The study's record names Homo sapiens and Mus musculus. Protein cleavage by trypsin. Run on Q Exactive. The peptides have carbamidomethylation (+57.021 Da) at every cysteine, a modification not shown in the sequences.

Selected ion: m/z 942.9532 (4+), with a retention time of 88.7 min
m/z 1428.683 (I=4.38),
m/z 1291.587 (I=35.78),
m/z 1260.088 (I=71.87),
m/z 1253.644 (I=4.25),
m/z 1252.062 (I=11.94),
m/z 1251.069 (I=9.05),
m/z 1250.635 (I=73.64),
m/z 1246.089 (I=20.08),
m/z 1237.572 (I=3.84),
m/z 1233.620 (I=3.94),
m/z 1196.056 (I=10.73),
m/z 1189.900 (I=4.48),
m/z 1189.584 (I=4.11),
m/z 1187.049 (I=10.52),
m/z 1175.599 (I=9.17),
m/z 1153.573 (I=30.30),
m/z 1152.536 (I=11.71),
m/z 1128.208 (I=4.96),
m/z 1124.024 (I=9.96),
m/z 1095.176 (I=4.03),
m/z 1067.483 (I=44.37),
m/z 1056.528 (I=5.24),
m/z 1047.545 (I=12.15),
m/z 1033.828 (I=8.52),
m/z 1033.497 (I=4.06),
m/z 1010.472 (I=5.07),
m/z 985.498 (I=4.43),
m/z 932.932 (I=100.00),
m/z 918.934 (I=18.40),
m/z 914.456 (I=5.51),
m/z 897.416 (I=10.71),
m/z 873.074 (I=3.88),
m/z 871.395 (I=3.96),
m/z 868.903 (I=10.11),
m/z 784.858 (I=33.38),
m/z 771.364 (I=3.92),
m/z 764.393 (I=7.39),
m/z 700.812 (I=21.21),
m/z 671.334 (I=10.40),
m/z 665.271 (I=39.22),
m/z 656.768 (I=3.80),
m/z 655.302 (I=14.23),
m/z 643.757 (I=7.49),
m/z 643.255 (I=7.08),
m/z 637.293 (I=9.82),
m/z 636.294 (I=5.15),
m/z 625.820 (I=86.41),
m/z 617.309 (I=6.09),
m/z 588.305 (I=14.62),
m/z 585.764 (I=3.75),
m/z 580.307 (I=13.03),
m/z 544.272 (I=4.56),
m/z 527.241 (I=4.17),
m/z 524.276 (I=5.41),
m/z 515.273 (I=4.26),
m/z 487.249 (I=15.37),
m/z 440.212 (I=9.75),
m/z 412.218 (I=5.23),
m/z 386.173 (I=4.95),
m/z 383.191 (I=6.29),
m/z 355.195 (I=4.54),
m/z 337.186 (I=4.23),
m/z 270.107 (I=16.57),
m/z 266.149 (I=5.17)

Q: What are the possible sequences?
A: NRDRAEEPMATEPAPAGAPGDLGSQPPAAKDPSPSVQG
Confidence: almost certain
Other possibilities: none

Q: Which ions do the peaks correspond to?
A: 266.149 = internal-PAP, 270.107 = internal-PGD, 337.186 = internal-PAPA, 383.191 = internal-PGDL, 386.173 = b3, 412.218 = internal-AKDP, 440.212 = internal-PGDLG, 487.249 = y5, 527.241 = internal-PGDLGS, 580.307 = internal-PPAAKD, 585.764 = b10^2+, 617.309 = y13-17^2+, 625.820 = y13^2+, 636.294 = b11^2+, 671.334 = y7, 700.812 = b12^2+, 784.858 = b14^2+, 868.903 = b16^2+, 871.395 = b7, 897.416 = b17^2+, 914.456 = y9, 932.932 = b18^2+, 985.498 = y10, 1033.497 = b31^3+, 1033.828 = b31^3+ isotope, 1056.528 = y11, 1067.483 = b21^2+, 1124.024 = b22^2+, 1152.536 = b23^2+, 1153.573 = y12, 1187.049 = b24-18^2+, 1196.056 = b24^2+, 1233.620 = y13-17, 1250.635 = y13, 1251.069 = b25-18^2+, 1260.088 = b25^2+

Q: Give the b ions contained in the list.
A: b3, b7, b10, b11, b12, b14, b16, b17, b18, b21, b22, b23, b24, b25 and b31.

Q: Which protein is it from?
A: Clustered mitochondria protein homolog (CLUH, O75153, Homo sapiens), residues 1272 to 1309.

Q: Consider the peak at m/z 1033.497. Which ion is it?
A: For m/z 1033.497, the assignment is b31^3+: the first 31 residues (NRDRAEEPMATEPAPAGAPGDLGSQPPAAKD), charge 3+.